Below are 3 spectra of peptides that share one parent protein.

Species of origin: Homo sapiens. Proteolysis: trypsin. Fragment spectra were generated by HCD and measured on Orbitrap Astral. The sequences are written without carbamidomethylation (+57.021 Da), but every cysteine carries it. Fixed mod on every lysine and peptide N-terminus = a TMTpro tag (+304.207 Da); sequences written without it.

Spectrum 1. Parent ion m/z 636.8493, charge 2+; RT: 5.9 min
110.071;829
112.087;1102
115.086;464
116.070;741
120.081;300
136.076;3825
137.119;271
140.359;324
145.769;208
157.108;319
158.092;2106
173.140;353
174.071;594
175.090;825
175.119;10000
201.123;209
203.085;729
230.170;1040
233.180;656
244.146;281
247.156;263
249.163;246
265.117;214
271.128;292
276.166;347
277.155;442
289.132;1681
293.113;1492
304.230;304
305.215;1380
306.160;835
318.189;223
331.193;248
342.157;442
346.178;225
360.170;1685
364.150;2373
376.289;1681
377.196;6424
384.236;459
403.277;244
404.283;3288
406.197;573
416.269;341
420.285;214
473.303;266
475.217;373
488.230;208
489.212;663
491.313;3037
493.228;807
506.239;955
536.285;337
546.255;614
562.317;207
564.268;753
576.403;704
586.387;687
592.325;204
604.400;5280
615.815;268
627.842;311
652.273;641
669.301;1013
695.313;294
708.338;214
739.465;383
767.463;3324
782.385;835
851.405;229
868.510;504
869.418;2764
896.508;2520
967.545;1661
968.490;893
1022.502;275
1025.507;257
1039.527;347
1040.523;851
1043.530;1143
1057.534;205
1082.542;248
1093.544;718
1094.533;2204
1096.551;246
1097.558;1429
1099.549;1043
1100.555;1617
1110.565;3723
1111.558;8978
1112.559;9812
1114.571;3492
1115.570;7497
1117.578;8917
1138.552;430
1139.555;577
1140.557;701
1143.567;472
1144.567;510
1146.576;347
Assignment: VSIYEAMR, 99%
Assignments: 112.087 [R-NH3 immonium], 136.076 [Y immonium], 157.108 [y1-H2O], 158.092 [y1-NH3], 175.090 [int(AM-CO)], 175.119 [y1], 201.123 [int(SI)], 203.085 [int(AM)], 265.117 [int(YE-CO)], 277.155 [int(IY)], 289.132 [y2-NH3], 293.113 [int(YE)], 305.215 [intact tag], 306.160 [y2], 360.170 [y3-NH3], 364.150 [int(YEA)], 376.289 [a1], 377.196 [y3], 404.283 [b1], 406.197 [int(IYE)], 473.303 [b2-H2O], 488.230 [y4-H2O], 489.212 [y4-NH3], 491.313 [b2], 493.228 [int(SIYE)], 506.239 [y4], 576.403 [a3], 586.387 [b3-H2O], 604.400 [b3], 627.842 [p-H2O^2], 652.273 [y5-NH3], 669.301 [y5], 739.465 [a4], 767.463 [b4], 782.385 [y6], 851.405 [y7-H2O], 868.510 [a5], 869.418 [y7], 896.508 [b5], 967.545 [b6]

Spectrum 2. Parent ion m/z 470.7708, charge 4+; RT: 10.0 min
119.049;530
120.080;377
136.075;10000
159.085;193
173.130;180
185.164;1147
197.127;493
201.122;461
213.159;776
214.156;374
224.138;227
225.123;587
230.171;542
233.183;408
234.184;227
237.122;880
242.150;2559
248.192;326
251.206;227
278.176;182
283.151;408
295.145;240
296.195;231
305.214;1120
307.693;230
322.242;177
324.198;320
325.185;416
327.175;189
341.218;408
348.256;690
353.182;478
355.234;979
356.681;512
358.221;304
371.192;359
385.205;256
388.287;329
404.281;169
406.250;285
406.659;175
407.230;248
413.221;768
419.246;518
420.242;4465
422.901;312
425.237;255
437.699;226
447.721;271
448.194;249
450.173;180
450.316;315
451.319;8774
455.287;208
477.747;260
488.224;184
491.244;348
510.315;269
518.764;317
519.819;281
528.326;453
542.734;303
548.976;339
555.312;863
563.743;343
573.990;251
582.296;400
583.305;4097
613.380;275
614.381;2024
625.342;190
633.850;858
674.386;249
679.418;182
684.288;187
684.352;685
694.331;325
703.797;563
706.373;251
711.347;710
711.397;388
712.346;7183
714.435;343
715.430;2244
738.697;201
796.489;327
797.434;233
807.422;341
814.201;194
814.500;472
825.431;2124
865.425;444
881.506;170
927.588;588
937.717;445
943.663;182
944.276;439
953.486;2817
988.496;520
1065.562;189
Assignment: DYELQLVTYK, 99%
Assignments: 136.075 [Y immonium], 173.130 [int(VT-CO)], 185.164 [int(LV-CO)], 201.122 [int(VT)], 213.159 [int(LV)], 214.156 [int(LQ-CO)], 242.150 [int(LQ)], 305.214 [intact tag], 307.693 [y2^2], 341.218 [int(QLV)], 353.182 [int(ELQ-H2O)], 355.234 [int(LQL)], 358.221 [y3^2], 371.192 [int(ELQ)], 420.242 [b1], 451.319 [y1], 455.287 [y5-H2O^2], 528.326 [y6^2], 555.312 [a2], 583.305 [b2], 614.381 [y2], 684.352 [a3], 694.331 [b3-H2O], 712.346 [b3], 715.430 [y3], 796.489 [y4-H2O], 797.434 [a4], 807.422 [b4-H2O], 814.500 [y4], 825.431 [b4], 927.588 [y5], 953.486 [b5]

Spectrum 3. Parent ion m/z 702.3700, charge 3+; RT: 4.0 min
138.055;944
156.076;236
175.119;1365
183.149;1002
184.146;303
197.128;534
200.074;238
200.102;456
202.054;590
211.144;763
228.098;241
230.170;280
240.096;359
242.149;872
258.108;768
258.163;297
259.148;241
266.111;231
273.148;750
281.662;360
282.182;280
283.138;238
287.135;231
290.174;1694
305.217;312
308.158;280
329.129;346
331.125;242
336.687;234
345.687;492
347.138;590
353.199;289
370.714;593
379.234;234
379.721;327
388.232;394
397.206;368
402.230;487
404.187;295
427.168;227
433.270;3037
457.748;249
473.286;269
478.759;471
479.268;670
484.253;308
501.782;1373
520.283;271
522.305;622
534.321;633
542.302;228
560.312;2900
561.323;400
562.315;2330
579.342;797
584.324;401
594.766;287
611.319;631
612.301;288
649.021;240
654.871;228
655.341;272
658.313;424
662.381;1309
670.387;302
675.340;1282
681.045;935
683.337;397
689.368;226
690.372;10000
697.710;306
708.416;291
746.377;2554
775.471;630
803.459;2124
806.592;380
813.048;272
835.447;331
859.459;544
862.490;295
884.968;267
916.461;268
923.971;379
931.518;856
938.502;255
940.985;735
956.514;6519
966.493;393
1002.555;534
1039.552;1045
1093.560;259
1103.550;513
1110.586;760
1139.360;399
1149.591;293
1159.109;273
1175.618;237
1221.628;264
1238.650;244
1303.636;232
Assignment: QEQIQAM[Oxidation]PLADSQAVR, 99%
Assignments: 175.119 [y1], 183.149 [int(PL-CO)], 200.102 [int(QA)], 211.144 [int(PL)], 240.096 [int(EQ-H2O)], 242.149 [int(QI)], 258.108 [int(EQ)], 282.182 [int(PLA)], 287.135 [int(SQA)], 331.125 [int(DSQ)], 347.138 [int(QAM[Oxidation])], 397.206 [int(PLAD)], 433.270 [b1], 473.286 [y4], 478.759 [y9^2], 534.321 [a2], 542.302 [y5-H2O], 560.312 [y5], 562.315 [b2], 612.301 [int(PLADSQ)], 658.313 [y6-NH3], 662.381 [a3], 675.340 [y6], 690.372 [b3], 746.377 [y7], 803.459 [b4], 859.459 [y8], 931.518 [b5], 938.502 [y9-H2O], 956.514 [y9], 1002.555 [b6], 1039.552 [y10-CH4SO], 1103.550 [y10], 1110.586 [y11-CH4SO], 1149.591 [b7], 1238.650 [y12-CH4SO]

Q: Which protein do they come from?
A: Plectin (PLEC, Q15149).